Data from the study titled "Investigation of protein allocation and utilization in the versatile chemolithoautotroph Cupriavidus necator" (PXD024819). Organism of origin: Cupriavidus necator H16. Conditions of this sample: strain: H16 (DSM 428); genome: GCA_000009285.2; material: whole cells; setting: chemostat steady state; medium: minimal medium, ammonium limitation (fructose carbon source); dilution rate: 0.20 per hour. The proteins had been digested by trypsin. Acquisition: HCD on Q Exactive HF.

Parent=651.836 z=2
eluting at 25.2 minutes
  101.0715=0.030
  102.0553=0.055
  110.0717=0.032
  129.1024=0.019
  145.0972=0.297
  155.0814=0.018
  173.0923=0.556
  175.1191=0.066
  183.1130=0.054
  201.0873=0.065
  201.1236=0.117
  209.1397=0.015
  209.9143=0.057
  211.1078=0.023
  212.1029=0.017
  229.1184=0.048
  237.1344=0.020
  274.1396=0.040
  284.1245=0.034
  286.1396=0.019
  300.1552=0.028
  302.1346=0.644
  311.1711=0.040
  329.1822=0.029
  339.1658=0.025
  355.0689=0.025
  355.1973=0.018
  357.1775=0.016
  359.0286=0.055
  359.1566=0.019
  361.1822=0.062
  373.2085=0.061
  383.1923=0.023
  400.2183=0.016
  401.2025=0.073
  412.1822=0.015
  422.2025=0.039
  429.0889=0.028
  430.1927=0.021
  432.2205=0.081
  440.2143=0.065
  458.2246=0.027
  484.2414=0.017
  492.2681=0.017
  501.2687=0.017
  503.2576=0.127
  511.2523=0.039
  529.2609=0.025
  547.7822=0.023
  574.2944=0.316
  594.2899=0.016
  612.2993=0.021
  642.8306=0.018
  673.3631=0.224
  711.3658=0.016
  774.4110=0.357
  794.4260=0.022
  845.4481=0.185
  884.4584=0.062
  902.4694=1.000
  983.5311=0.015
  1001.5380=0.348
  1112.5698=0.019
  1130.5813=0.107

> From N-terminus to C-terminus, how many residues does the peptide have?
Length: 14 residues.

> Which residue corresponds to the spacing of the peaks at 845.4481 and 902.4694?
Delta = 57.0213; match: glycine (G) (residue mass 57.0215).

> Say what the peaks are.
{"y1+": 175.1191, "y3+": 361.1822, "y4+": 432.2205, "y5+": 503.2576, "y6+": 574.2944, "y7+": 673.3631, "y8+": 774.4110, "y9+": 845.4481, "y10+": 902.4694, "y11+": 1001.5380, "y11++": 501.2687, "y12+": 1130.5813, "b2+": 173.0923, "b3+": 302.1346, "b4+": 401.2025, "b5+": 458.2246, "b6+": 529.2609, "y10-H2O+": 884.4584, "y11-H2O+": 983.5311, "y11-H2O++": 492.2681, "y12-H2O+": 1112.5698, "b2-H2O+": 155.0814, "b3-H2O+": 284.1245, "b4-H2O+": 383.1923, "b5-H2O+": 440.2143, "b6-H2O+": 511.2523, "b7-H2O+": 612.2993, "b8-H2O+": 711.3658, "a2+": 145.0972, "a3+": 274.1396, "a4+": 373.2085, "prec-H2O++": 642.8306, "int. TV-H2O": 183.1130, "int. AE": 201.0873, "int. TV": 201.1236, "int. EV-H2O": 211.1078, "int. EV": 229.1184, "int. EVG": 286.1396, "int. AEV": 300.1552, "int. VGAT": 329.1822, "int. AEVG": 357.1775, "immonium E": 102.0553}

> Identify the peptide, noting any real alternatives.
TAEVGATVAAAGER
Conf.: high, 99%

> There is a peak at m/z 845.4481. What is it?
The ion at m/z 845.4481 is y9+, corresponding to the last 9 residues (ATVAAAGER), charge 1+.

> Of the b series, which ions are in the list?
b2, b3, b4, b5 and b6.

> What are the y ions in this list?
y1, y3, y4, y5, y6, y7, y8, y9, y10, y11 and y12.

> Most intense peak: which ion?
The peak at m/z 902.4694 is y10+: the last 10 residues (GATVAAAGER), charge 1+.